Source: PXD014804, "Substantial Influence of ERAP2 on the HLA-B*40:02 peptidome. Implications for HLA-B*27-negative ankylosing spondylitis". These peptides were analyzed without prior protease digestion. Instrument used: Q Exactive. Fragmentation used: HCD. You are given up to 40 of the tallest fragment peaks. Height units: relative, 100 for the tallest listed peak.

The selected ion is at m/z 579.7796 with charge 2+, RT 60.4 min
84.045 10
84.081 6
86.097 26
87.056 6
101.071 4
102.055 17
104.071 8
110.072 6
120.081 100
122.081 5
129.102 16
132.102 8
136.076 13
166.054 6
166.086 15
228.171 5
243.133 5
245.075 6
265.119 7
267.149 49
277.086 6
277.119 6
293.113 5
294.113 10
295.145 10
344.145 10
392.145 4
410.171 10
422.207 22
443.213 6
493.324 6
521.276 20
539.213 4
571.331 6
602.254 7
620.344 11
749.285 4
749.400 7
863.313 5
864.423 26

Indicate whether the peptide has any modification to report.
Yes, as follows: oxidation on M9.

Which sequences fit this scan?
FFDEVVKQM[Oxidation] (99%)

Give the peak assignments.
| m/z | ion |
|---|---|
| 166.054 | y1 |
| 294.113 | y2 |
| 422.207 | y3 |
| 521.276 | y4 |
| 620.344 | y5 |
| 864.423 | y7 |
| 295.145 | b2 |
| 410.171 | b3 |
| 539.213 | b4 |
| 277.086 | y2-17 |
| 267.149 | a2 |
| 228.171 | internal VK |
| 245.075 | internal DE |
| 344.145 | internal DEV |
| 392.145 | internal FDE |
| 443.213 | internal DEVV |
| 84.045 | imm. E-18 |
| 84.081 | imm. K-17 |
| 101.071 | imm. Q |
| 102.055 | imm. E |
| 120.081 | imm. F |

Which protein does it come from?
Coenzyme Q-binding protein COQ10 homolog B, mitochondrial (COQ10B, Q9H8M1), residues 200 to 208.